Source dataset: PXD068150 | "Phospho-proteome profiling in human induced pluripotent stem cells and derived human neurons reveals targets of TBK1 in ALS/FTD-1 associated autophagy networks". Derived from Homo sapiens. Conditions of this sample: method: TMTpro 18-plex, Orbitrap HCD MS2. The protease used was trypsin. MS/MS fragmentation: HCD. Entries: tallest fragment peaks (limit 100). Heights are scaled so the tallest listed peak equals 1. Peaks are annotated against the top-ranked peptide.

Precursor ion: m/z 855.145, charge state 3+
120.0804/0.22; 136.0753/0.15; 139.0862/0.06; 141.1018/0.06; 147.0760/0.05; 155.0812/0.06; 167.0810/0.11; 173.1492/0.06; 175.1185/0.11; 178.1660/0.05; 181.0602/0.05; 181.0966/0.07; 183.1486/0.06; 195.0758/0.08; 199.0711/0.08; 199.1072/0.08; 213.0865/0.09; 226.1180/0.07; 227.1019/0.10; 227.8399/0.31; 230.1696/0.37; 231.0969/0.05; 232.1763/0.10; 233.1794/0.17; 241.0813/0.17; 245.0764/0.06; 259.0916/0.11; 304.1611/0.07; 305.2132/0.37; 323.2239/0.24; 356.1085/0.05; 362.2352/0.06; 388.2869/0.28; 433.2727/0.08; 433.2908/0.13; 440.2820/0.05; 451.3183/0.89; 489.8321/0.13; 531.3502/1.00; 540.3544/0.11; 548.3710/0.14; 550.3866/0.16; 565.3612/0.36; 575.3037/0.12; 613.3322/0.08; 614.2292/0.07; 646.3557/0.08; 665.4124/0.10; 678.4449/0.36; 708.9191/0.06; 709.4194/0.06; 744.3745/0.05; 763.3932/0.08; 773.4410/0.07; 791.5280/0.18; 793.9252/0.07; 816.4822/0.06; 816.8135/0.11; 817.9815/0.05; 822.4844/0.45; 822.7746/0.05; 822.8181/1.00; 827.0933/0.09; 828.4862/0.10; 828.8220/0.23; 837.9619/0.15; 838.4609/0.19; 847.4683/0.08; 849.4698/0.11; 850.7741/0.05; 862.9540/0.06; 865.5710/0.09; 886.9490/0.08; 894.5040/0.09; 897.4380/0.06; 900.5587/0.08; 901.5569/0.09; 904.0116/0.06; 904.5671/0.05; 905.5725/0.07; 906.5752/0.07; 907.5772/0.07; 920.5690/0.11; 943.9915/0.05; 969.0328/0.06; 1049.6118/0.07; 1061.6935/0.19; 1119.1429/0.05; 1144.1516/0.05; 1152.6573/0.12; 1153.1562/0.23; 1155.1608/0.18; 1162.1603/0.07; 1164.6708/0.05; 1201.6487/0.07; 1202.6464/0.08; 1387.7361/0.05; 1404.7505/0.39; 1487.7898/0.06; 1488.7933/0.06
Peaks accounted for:
| m/z | ion |
|---|---|
| 451.3183 | y1 |
| 565.3612 | y2 |
| 678.4449 | y3 |
| 791.5280 | y4 |
| 920.5690 | y5 |
| 1049.6118 | y6 |
| 1404.7505 | y9 |
| 362.2352 | b1 |
| 433.2727 | b2 |
| 865.5710 | b3 |
| 433.2908 | b3++ |
| 489.8321 | b4++ |
| 886.9490 | b10++ |
| 1487.7898 | y10-H3PO4 |
| 1061.6935 | b5-H3PO4 |
| 531.3502 | b5-H3PO4++ |
| 708.9191 | b8-H3PO4++ |
| 773.4410 | b9-H3PO4++ |
| 837.9619 | b10-H3PO4++ |
| 894.5040 | b11-H3PO4++ |
| 822.4844 | p-H3PO4+++ |
| 849.4698 | p-NH3+++ |
| 614.2292 | internal-PEEEE |
| 305.2132 | cleaved tag |
| 709.4194 | b8-H3PO4++ 13C |
| 822.8181 | p-H3PO4+++ 13C |
| 838.4609 | b10-H3PO4++ 13C |
| 1488.7933 | y10-H3PO4 13C |
Best match: [TMTpro]-GAK[TMTpro]LT[Phospho]PEEEEILNK[TMTpro] 99%
Modifications: a TMTpro tag on the N-terminus, a TMTpro tag on K3, phosphorylation on T5 and a TMTpro tag on K14
Share of listed intensity explained: 49%
Backbone bonds with an ion: 11 of 13
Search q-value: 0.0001
Protein's organism: Homo sapiens
Precursor neutral mass: 2562.413 Da